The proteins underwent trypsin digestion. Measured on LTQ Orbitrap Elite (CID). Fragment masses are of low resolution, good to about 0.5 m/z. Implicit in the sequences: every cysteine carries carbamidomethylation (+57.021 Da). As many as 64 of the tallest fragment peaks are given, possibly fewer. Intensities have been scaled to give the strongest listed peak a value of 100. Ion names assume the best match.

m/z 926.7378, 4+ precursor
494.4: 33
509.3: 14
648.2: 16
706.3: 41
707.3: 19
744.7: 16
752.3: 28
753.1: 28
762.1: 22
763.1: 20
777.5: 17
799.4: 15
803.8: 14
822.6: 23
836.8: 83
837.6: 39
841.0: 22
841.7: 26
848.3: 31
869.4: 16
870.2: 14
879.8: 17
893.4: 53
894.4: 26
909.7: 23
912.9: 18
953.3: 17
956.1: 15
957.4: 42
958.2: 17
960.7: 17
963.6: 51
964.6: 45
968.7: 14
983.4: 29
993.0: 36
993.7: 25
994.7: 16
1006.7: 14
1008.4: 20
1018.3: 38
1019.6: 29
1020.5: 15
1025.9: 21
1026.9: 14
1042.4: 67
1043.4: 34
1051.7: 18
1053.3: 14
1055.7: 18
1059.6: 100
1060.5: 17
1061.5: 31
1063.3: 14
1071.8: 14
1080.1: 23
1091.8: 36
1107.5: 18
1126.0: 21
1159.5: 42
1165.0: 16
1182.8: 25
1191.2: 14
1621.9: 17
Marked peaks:
- y4, 494.4
- y6, 706.3
- y7, 777.5
- y8, 848.3
- y9, 963.6
- y16(2+), 836.8
- y17(2+), 893.4
- y18(2+), 957.4
- y19(2+), 993.0
- y20(2+), 1042.4
- y32(3+), 1159.5
- b13(2+), 762.1
- b14, 1621.9
- b17(2+), 960.7
- b26(3+), 953.3
- y21(2+) or y10, 1091.8
- y6+i, 707.3
Rank 1: EVDWTQLDHVIDAVVAKIPELAGIKDAAPDATFR (probable)
PTMs: none; Mass error: -1.0 ppm; Share of listed intensity explained: 37%; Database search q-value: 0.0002